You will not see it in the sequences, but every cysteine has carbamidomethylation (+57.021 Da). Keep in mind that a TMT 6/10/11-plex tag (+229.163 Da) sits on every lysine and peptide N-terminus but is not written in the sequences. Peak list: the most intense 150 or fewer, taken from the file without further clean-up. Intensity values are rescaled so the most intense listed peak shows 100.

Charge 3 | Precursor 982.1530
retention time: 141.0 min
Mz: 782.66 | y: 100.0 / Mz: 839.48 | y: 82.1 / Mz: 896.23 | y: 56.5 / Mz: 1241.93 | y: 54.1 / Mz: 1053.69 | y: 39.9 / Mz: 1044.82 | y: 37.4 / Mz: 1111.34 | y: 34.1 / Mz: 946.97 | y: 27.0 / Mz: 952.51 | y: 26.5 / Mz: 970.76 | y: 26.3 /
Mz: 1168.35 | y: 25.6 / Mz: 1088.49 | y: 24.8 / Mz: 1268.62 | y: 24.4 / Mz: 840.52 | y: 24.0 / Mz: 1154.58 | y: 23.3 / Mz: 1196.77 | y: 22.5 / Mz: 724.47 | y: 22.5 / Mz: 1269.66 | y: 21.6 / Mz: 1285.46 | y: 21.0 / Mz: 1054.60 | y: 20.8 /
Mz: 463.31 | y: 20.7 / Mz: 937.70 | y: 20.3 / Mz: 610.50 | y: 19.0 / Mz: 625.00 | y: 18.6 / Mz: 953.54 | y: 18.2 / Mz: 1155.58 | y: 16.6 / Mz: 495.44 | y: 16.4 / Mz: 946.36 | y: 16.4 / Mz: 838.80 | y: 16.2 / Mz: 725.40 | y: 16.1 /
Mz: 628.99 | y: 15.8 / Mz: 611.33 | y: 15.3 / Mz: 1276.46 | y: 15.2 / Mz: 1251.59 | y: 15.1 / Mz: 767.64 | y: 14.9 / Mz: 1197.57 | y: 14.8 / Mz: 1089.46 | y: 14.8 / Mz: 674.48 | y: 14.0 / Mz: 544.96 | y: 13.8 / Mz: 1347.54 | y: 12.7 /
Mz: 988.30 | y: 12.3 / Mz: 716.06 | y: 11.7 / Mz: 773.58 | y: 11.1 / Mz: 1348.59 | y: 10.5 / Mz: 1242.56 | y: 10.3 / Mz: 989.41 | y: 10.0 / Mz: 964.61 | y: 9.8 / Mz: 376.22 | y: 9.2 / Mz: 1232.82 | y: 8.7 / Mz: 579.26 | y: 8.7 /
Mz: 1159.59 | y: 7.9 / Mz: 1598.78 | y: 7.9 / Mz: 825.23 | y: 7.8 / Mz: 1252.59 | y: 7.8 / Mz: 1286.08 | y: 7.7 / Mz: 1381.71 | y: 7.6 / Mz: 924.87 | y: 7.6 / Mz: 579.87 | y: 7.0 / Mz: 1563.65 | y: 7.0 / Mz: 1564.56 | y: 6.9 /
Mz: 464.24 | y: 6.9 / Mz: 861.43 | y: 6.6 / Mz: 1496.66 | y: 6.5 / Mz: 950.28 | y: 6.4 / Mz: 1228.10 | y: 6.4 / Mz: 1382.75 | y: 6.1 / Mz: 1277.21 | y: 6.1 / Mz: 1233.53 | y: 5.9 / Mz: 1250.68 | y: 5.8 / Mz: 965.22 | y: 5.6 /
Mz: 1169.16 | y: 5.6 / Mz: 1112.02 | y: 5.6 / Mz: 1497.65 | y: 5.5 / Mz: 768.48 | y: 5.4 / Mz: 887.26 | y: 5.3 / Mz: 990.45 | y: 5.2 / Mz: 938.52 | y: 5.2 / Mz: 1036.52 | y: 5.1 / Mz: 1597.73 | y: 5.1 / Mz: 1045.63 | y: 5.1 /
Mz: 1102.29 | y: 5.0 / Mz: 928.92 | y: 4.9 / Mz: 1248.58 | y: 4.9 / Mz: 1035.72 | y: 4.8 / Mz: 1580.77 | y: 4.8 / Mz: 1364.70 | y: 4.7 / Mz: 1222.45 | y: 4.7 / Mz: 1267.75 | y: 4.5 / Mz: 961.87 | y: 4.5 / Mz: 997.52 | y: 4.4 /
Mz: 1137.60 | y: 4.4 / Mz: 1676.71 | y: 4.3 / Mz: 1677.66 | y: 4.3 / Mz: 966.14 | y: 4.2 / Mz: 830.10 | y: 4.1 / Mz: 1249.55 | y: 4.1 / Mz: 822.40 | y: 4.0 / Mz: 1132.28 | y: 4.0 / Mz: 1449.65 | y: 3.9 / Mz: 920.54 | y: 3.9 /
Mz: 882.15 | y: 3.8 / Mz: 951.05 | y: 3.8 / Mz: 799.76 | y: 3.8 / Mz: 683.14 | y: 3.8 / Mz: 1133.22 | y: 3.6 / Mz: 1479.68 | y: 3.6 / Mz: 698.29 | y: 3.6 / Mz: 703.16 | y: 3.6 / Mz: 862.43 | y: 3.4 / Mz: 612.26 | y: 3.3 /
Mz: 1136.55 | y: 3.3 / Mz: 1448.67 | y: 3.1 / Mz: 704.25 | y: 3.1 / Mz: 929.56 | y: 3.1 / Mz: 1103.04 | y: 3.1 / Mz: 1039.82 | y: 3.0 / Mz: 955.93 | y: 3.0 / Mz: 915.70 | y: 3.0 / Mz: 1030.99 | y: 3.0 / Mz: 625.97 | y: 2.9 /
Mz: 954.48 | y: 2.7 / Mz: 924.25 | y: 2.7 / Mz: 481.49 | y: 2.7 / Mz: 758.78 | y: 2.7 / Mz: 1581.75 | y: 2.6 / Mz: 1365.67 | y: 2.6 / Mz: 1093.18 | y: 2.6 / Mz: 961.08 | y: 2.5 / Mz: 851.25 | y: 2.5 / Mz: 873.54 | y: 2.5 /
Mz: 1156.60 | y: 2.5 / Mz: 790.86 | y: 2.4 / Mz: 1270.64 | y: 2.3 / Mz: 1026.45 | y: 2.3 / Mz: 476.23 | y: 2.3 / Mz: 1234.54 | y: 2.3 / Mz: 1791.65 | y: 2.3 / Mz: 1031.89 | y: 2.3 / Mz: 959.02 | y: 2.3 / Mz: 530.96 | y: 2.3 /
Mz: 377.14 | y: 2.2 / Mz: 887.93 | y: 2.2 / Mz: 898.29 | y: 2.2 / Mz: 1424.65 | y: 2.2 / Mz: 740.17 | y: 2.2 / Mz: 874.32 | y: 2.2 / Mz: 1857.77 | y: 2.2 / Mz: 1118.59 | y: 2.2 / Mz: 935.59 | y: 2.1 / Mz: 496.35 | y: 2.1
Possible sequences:
1) EHDSYQVCVTDLNTTLDNFSK (98%)
Modifications: only the fixed ones
Molecular formula: C121[13C]8H200N30[15N]2O44S
Monoisotopic mass: 2943.4326 Da
Mass error: +1.6 ppm
Intensity explained: 60%
Backbone bonds with an ion: 17 of 20
Source protein: Nesprin-2 (SYNE2, Q8WXH0)
Protein's organism: Homo sapiens
Precursor neutral mass: 2943.437 Da
Order taken from the database: E1-S4
Peak annotations:
* 782.66 = b(11)(2+)
* 839.48 = y(5)
* 896.23 = b(13)(2+)
* 1241.93 = b(19)(2+)
* 1053.69 = b(16)(2+) or y(7)
* 1111.34 = b(17)(2+)
* 952.51 = y(6)
* 1168.35 = b(18)(2+)
* 1088.49 = b(7)
* 1268.62 = y(9)
* 840.52 = y(5) M+1
* 1154.58 = y(8)
* 724.47 = y(4)
* 1269.66 = y(9) M+1
* 1285.46 = b(20)(2+) or y(20)-NH3(2+)
* 463.31 = y(2)
* 610.50 = y(3)
* 625.00 = b(8)(2+)
* 953.54 = y(6) M+1
* 1155.58 = y(8) M+1
* 495.44 = b(6)(2+)
* 946.36 = b(14)(2+)
* 838.80 = b(12)(2+)
* 1251.59 = y(9)-NH3
* 1089.46 = b(7) M+1
* 674.48 = b(9)(2+)
* 544.96 = b(7)(2+)
* 1347.54 = b(9)
* 716.06 = b(10)-H2O(2+)
* 773.58 = b(11)-H2O(2+)
* 1348.59 = b(9) M+1
* 376.22 = y(1)
* 1252.59 = y(9)-NH3 M+1
* 1381.71 = y(10)
* 1563.65 = b(11)
* 1564.56 = b(11) M+1
* 464.24 = y(2) M+1
* 861.43 = b(5)
* 1382.75 = y(10) M+1
* 1250.68 = y(9)-H2O
* 1036.52 = y(7)-NH3
* 1248.58 = b(8)
* 1137.60 = y(8)-NH3
* 1676.71 = b(12)
* 1677.66 = b(12) M+1
* 1249.55 = b(8) M+1
* 822.40 = y(5)-NH3
* 698.29 = b(4)
* 862.43 = b(5) M+1
* 1448.67 = b(10)
* 377.14 = y(1) M+1

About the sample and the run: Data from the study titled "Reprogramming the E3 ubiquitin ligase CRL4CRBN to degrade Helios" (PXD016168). The sample was sourced from Homo sapiens. Experimental condition: run type: fraction series; strain: Jurkat; material: cells; health: T-cell acute lymphoblastic leukemia cell line; time: 4 hours; tmt channels: vehicle (DMSO) x3, ALV1 1 µM, ALV2 1 µM; fraction: 2. Digestion enzyme: trypsin. Run on Orbitrap Fusion Lumos, fragmented with CID. Fragment masses are of low resolution, good to about 0.5 m/z.